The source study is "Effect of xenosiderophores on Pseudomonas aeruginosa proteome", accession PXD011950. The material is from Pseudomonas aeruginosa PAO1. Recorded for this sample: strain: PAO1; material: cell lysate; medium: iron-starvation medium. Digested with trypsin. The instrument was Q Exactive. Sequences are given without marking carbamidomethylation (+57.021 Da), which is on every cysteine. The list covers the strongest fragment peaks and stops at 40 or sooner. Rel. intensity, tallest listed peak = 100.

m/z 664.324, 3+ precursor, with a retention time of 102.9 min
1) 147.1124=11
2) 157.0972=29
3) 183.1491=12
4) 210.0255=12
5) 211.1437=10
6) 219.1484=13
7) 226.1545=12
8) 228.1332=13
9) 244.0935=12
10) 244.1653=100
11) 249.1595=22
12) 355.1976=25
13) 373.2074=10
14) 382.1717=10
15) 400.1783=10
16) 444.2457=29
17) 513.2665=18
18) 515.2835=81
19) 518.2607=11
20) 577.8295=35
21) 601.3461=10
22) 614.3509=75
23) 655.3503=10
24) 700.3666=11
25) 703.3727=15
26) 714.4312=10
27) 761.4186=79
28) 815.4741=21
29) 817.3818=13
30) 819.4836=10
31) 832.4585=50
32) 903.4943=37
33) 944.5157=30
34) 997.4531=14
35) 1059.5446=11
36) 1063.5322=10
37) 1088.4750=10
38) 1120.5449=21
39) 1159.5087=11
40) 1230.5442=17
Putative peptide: GVAGDLGTAEGCAAFVAAEPK - 99%
Intensity explained: 71%; Backbone bonds with an ion: 15 of 20; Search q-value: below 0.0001; Protein: Probable short-chain dehydrogenase (PA1344, Q9I400); Order not shown by the fragments: G1-V2, G4-D5, G7-E10
Peak identities:
m/z 147.11: y_1
m/z 244.17: y_2
m/z 373.21: y_3
m/z 444.25: y_4
m/z 515.28: y_5
m/z 614.35: y_6
m/z 761.42: y_7
m/z 832.46: y_8
m/z 903.49: y_9
m/z 1063.53: y_10
m/z 1120.54: y_11
m/z 157.10: b_2
m/z 228.13: b_3
m/z 400.18: b_5
m/z 513.27: b_6
m/z 1088.48: b_12
m/z 1159.51: b_13
m/z 1230.54: b_14
m/z 226.15: y_2-H2O
m/z 355.20: y_3-H2O
m/z 382.17: b_5-H2O
m/z 244.09: int. AGD